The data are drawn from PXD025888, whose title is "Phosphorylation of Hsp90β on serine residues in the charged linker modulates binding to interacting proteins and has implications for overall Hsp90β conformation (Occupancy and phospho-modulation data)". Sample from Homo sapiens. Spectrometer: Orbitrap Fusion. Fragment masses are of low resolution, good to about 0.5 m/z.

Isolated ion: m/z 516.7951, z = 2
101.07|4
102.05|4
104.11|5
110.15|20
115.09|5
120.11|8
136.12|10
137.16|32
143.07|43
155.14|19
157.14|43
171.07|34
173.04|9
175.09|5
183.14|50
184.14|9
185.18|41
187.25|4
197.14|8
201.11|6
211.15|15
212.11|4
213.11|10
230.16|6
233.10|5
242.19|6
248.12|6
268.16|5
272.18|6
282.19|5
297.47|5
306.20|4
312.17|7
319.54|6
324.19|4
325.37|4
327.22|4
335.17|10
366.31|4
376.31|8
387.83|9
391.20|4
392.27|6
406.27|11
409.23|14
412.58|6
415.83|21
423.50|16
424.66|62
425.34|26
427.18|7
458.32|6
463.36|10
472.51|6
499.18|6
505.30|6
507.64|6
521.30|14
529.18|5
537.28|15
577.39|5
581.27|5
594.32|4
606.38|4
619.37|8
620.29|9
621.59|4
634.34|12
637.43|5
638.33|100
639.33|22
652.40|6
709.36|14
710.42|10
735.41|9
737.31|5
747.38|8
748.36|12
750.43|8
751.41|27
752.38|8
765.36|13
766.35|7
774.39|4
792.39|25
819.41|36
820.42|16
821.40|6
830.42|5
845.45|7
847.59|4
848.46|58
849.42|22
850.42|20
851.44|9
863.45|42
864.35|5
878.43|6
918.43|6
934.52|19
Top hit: ALPITQHSR(+10.01)
How sure: 99%
Theoretical neutral mass: 1031.5751 Da
Intensity explained: 36%
Bond coverage: 6 of 8
Protein match: Pre-mRNA-splicing factor SYF1 (XAB2, Q9HCS7)
Residues: 139-147
Species: Homo sapiens
Measured neutral mass: 1031.576 Da
Ions assigned:
272.18,y2
409.23,y3
537.28,y4
638.33,y5
751.41,y6
376.31,y6 2+
848.46,y7
282.19,b3
391.20,y3-H2O
392.27,y3-NH3
620.29,y5-H2O
606.38,b6-H2O
157.14,a2
185.18,y1 or b2
424.66,y7 2+ or b8 2+
110.15,Imm-H
639.33,y5 isotope
752.38,y6 isotope
849.42,y7 isotope